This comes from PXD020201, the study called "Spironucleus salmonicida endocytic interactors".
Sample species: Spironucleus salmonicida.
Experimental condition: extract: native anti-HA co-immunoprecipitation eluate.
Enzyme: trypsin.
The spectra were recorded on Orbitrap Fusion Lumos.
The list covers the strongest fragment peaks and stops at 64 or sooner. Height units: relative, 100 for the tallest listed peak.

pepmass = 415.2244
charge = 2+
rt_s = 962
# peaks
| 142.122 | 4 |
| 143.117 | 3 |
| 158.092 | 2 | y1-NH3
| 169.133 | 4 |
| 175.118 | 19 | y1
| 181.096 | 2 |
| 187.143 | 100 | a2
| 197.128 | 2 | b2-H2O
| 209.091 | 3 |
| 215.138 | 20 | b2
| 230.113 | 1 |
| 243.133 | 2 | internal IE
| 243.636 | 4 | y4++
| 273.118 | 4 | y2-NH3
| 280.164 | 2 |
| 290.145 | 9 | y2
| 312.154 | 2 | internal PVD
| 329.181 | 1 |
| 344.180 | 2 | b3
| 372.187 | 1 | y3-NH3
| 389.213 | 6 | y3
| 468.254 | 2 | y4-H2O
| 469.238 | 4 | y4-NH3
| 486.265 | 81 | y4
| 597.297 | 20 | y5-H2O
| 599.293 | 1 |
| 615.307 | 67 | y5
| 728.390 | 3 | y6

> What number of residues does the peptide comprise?
Length: 7 residues.

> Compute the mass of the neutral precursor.
828.434 Da. Working: subtract the proton mass 1.00728 from the m/z, then multiply by 2.

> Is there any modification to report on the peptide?
None to report.

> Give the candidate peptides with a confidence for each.
TIEPVDR
Posterior probability: 0.99
Could also be: none

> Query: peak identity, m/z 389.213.
Peak m/z 389.213 -> y3: the last 3 residues (VDR), charge 1+.

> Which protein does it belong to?
Cytosolic HSP70 (SS50377_14414, V6LYF2), residues 316 to 322 (not unique: other genes encoding it, 2).

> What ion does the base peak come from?
It is a2 at m/z 187.143: the first 2 residues (TI), charge 1+, minus CO.